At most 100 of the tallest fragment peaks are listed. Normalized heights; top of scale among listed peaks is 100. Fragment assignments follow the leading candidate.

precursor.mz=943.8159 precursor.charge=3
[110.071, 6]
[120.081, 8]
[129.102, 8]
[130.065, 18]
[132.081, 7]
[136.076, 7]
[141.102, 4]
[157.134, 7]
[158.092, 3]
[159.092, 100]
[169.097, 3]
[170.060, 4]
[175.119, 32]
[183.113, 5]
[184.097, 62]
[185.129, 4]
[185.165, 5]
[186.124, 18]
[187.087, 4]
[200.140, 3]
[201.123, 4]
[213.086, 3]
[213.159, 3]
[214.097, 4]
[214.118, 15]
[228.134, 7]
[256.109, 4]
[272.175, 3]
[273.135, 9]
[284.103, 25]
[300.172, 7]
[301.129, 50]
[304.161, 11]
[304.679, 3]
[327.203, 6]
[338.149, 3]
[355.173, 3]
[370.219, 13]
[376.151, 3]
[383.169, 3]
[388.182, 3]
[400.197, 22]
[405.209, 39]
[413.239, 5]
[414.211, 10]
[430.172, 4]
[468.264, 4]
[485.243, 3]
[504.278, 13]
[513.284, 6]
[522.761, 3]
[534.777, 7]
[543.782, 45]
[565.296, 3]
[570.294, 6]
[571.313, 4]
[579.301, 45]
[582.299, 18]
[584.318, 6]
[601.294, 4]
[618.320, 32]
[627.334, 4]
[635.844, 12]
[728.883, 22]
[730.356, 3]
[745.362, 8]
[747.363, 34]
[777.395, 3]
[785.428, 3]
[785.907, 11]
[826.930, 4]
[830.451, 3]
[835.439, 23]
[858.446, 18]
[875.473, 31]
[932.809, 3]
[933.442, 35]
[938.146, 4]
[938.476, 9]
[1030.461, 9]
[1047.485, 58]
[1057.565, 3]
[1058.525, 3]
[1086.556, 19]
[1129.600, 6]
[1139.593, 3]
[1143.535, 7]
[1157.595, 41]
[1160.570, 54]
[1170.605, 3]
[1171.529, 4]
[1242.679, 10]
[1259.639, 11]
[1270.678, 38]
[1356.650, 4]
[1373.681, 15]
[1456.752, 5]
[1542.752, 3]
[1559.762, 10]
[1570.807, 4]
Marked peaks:
- 159.092: immonium W
- 1047.485: y8
- 1160.570: y9
- 301.129: internal WN
- 543.782: b8²⁺
- 579.301: b9²⁺
- 1157.595: b9
- 405.209: y3
- 1270.678: b10
- 933.442: y7
- 747.363: y6
- 175.119: y1
- 618.320: y5
- 835.439: b13²⁺
- 400.197: internal WNV
- 728.883: b11²⁺
- 1086.556: b8
- 858.446: b7
- 582.299: b5
- 186.124: a2
- 1373.681: y11
- 214.118: b2
- 370.219: b3
- 504.278: y4
- 635.844: b10²⁺
- 1259.639: y10
- 785.907: b12²⁺
- 304.161: y2
- 1242.679: a10
- 1559.762: y12
- 414.211: internal IWN
- 938.476: precursor-NH3³⁺ isotope
- 1030.461: y8-NH3
- 273.135: internal WN-CO
- 745.362: b6
- 136.076: immonium Y
- 300.172: internal IW
- 228.134: internal IN
- 534.777: b8-H2O²⁺
- 157.134: internal AI-CO
- 1143.535: y9-NH3
- 1129.600: a9
- 570.294: b9-H2O²⁺
- 327.203: internal NVI
- 513.284: internal IWNV
- 413.239: internal LK[Succinyl]A
- 1456.752: b11
- 183.113: internal VT-H2O
- 185.165: internal VI-CO
- 185.129: internal AI
- 938.146: precursor-NH3³⁺
- 430.172: internal NWE
- 826.930: b13-NH3²⁺
- 601.294: y5-NH3
- 627.334: b10-NH3²⁺
- 201.123: internal VT
- 1356.650: y11-NH3
- 1570.807: b12
- 388.182: y3-NH3
- 777.395: b12-NH3²⁺
- 272.175: internal IW-CO
- 830.451: a7
- 213.086: internal PD
- 200.140: internal IN-CO
- 1139.593: b9-H2O
- 158.092: y1-NH3
- 213.159: internal VI
- 376.151: internal PDY
Assignment: NVRPDYLK[Succinyl]AIWNVINWENVTER
Confidence: 0.99
Elemental formula: C128H193N35O38
Monoisotopic mass: 2828.4246 Da
Precursor error: +0.5 ppm
Share of listed intensity explained: 81%
Bond coverage: 19 of 21
Protein's organism: Mus musculus
Order not fixed by the main ion series: N1-V2, P4-D5

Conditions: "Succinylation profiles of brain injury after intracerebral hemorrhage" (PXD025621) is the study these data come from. The sample was taken from Mus musculus. The sample: strain: C57BL/6; material: brain tissue; treatment: sham (saline injection); time: 3 days after surgery; extract: succinyllysine-enriched peptides. The proteins underwent trypsin digestion. The spectra come from Q Exactive HF, and fragmentation was by HCD.